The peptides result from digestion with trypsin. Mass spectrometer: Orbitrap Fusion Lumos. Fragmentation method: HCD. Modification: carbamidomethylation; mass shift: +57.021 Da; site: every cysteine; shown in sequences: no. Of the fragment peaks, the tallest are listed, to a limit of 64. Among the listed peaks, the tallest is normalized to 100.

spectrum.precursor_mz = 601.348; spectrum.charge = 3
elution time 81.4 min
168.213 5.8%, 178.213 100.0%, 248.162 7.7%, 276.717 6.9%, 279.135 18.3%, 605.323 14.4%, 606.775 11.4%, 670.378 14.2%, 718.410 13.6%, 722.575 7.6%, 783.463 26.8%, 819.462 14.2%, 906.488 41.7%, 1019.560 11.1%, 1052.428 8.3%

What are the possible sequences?
LKGLEELISTLK[+114.0429]DTK - very high, 99%

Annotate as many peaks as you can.
248.162 is y(2), 605.323 is y(4), 670.378 is b(6), 718.410 is y(5), 783.463 is b(7), 819.462 is y(6), 906.488 is y(7), 1019.560 is y(8)

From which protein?
Centrosomal protein of 290 kDa (CEP290, O15078), residues 1325 to 1339.

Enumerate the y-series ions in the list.
y2, y4, y5, y6, y7 and y8.